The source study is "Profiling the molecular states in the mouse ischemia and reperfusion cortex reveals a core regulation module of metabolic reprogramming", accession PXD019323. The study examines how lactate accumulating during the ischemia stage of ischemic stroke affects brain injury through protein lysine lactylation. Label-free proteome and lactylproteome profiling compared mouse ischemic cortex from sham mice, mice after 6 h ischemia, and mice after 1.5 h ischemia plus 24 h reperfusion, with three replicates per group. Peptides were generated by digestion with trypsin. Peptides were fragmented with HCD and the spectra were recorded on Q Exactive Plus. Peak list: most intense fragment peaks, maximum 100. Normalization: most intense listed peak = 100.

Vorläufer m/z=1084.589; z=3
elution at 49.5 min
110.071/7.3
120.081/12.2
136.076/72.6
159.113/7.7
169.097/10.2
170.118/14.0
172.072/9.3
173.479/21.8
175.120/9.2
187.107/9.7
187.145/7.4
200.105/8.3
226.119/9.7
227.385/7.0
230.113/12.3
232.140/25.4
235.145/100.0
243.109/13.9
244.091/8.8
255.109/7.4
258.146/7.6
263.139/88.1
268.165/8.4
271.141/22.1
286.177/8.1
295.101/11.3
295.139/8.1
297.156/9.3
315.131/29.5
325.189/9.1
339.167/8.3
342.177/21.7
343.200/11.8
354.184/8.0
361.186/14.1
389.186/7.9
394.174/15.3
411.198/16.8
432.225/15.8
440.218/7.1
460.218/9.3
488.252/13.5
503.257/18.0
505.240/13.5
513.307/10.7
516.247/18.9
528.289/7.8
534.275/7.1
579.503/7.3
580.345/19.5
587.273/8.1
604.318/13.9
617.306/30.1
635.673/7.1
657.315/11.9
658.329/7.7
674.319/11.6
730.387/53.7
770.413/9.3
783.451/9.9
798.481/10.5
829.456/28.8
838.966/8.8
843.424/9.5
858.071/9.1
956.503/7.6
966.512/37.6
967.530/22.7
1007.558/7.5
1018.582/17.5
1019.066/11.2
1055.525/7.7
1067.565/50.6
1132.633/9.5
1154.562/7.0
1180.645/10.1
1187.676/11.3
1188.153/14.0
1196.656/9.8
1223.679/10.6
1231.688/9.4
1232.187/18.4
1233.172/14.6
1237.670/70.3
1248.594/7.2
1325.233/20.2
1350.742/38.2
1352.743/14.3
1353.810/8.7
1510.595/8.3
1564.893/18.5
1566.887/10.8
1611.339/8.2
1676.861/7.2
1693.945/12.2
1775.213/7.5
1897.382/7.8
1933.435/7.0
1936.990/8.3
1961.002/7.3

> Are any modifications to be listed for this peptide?
Yes. Modification(s): hydroxyisobutyrylation on K17.

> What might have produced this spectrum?
VYVGNASVAQDITQLQK[hydroxyisobutyryl]LGITHVLNAAEGR [strong, 90%]

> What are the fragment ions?
110.071 [H immonium] | 136.076 [Y immonium] | 159.113 [internal SV-CO] | 169.097 [internal SV-H2O] | 172.072 [internal GN] | 175.120 [y1] | 187.107 [internal SV] | 200.105 [internal AQ] | 230.113 [internal TQ] | 232.140 [y2] | 235.145 [a2] | 243.109 [internal GNA] | 258.146 [internal ASV] | 263.139 [b2] | 271.141 [internal VGN] | 315.131 [internal AQD] | 342.177 [internal VGNA] | 343.200 [internal QK[hydroxyisobutyryl]] | 361.186 [y3] | 432.225 [y4] | 503.257 [y5] | 513.307 [internal QK[hydroxyisobutyryl]LG] | 516.247 [b5-NH3] | 534.275 [y10++] | 587.273 [b6-NH3] | 604.318 [b6] | 617.306 [y6] | 674.319 [b7-NH3] | 730.387 [y7] | 829.456 [y8] | 843.424 [b9-H2O] | 966.512 [y9] | 967.530 [y17++] | 1067.565 [y10] | 1180.645 [y11] | 1231.688 [y22++] | 1232.187 [y22++ isotope] | 1237.670 [y12] | 1350.742 [y13] | 1564.893 [y14]

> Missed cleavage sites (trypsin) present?
No missed cleavages.